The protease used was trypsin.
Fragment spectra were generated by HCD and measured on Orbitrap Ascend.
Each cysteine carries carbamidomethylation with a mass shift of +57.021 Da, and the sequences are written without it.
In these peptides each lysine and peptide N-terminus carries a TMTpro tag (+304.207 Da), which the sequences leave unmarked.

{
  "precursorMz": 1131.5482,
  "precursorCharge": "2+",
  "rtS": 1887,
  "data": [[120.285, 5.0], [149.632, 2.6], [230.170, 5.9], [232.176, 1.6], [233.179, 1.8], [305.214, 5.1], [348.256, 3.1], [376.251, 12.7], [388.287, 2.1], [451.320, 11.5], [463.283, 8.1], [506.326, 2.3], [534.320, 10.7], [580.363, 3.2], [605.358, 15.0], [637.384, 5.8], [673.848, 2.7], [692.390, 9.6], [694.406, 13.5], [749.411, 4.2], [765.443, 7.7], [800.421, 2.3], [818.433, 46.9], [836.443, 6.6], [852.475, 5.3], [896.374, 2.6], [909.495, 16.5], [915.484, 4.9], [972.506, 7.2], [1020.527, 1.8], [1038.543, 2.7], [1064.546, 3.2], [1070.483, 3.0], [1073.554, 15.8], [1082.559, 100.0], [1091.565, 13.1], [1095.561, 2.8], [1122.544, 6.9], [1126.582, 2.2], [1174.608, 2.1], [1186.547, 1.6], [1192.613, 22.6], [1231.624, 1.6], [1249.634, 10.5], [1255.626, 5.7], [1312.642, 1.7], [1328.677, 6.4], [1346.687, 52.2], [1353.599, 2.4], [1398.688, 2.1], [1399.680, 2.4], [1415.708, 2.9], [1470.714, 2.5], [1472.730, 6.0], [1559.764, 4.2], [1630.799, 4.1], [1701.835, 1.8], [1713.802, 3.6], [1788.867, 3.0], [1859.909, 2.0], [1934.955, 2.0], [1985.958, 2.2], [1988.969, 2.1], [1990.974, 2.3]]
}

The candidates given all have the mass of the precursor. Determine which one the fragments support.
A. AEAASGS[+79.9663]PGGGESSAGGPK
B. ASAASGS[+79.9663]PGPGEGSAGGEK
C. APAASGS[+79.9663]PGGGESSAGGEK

ASAASGS[+79.9663]PGPGEGSAGGEK, candidate B. Matching b and y ions: 2 for A, 21 for B and 7 for C.

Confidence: 0.99
What each peak is: cleaved tag = 305.214, a1+ = 348.256, b1+ = 376.251, y1+ = 451.320, b2+ = 463.283, a3+ = 506.326, b3+ = 534.320, y2+ = 580.363, b4+ = 605.358, y3+ = 637.384, y12++ = 673.848, b5+ = 692.390, y4+ = 694.406, b6+ = 749.411, y5+ = 765.443, b7-H3PO4+ = 818.433, y6+ = 852.475, y7+ = 909.495, b8-H3PO4+ = 915.484, b9-H3PO4+ = 972.506, y8-H2O+ = 1020.527, y8+ = 1038.543, b9+ = 1070.483, precursor-H3PO4++ = 1082.559, y9+ = 1095.561, precursor-H2O++ = 1122.544, b11-H3PO4+ = 1126.582, y10-H2O+ = 1174.608, y10+ = 1192.613, y11-H2O+ = 1231.624, y11+ = 1249.634, b12-H3PO4+ = 1255.626, b13-H3PO4+ = 1312.642, y12-H2O+ = 1328.677, y12+ = 1346.687, b12+ = 1353.599, b14-H3PO4+ = 1399.680, y13-H3PO4+ = 1415.708, b15-H3PO4+ = 1470.714, y14-H3PO4+ = 1472.730, y15-H3PO4+ = 1559.764, y16-H3PO4+ = 1630.799, y17-H3PO4+ = 1701.835, b18-H3PO4+ = 1713.802, y18-H3PO4+ = 1788.867